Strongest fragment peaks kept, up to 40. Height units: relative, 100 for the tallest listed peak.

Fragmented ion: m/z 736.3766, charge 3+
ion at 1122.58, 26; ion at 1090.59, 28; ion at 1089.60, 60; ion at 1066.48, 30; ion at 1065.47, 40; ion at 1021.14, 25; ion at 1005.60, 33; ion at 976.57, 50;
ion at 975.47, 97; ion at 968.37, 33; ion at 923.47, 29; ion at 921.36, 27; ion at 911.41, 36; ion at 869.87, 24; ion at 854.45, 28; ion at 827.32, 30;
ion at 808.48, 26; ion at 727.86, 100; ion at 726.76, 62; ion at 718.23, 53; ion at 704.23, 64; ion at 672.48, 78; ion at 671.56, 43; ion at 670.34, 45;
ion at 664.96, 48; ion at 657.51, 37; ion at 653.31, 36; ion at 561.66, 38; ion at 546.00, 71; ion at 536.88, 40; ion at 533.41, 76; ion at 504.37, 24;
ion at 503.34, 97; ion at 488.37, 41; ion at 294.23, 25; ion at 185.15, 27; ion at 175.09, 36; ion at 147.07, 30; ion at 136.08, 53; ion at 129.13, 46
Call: HRPGALTTNGINPDTSTEIGR
Chance of being right: 0.90
Alternatives: nothing close
Chemical formula: C91H151N31O33
Calculated mass: 2206.1091 Da
Error: -0.5 ppm
Explained intensity: 26%
Bonds covered: 5 of 20
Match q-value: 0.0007
Observed mass: 2206.108 Da
Stretches of unproven order: H1-R2, P3-G10, P13-G20
Assignments: 175.09 = y1, 294.23 = b2, 488.37 = y9^2+, 503.34 = b10^2+, 975.47 = y9, 976.57 = y9 isotope, 1005.60 = b10, 1089.60 = y10, 1090.59 = y10 isotope

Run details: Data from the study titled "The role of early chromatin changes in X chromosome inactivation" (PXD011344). Sample origin: Mus musculus. Sample details: strain: TX1072 female embryonic stem cell line or derived clone; material: embryonic stem cell nuclear extract; extract: anti-FLAG immunoprecipitation, on-bead digest. The protease used was trypsin. Which instrument and fragmentation? Orbitrap Fusion and HCD. Low-resolution MS/MS; allow 0.5 m/z on fragment masses.